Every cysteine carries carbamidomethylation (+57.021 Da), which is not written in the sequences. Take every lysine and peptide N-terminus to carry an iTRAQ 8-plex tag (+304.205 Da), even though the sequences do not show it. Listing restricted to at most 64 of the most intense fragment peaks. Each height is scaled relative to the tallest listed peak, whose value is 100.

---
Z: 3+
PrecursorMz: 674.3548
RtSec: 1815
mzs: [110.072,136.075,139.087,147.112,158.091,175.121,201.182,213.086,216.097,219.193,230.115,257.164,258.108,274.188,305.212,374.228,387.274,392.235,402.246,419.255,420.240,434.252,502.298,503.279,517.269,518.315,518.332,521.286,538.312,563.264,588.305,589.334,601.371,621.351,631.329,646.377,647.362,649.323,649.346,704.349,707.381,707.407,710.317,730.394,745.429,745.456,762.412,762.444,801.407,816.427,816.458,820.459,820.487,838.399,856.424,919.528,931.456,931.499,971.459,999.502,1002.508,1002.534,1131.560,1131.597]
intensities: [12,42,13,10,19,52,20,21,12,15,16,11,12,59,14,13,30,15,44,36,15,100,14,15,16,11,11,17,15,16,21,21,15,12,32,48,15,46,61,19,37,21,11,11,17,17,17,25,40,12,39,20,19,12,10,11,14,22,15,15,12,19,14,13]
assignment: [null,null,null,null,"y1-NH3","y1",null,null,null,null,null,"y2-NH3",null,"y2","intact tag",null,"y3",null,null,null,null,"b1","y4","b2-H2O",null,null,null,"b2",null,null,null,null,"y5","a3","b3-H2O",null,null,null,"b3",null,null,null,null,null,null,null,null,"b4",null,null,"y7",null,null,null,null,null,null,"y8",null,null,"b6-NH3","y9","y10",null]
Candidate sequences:
#1 ESQLQEADSQVDLVR: 99%
Monoisotopic mass: 2020.0380 Da
Mass error: +2.3 ppm
Explained intensity: 41%
Cleavages seen: 13 of 14
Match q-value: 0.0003
Protein: Rho GTPase-activating protein 26 (ARHGAP26, A0ABI7YFK0)
Location: 157-171
Observed mass: 2020.043 Da

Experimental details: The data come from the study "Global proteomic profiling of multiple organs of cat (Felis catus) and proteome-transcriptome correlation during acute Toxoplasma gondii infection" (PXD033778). The sample under study is from Felis catus. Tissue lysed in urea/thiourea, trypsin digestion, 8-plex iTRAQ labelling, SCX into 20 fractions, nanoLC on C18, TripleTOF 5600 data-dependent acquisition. Sample details: time: 7 days post-infection. The digesting enzyme was trypsin. Spectrometer: TripleTOF 5600.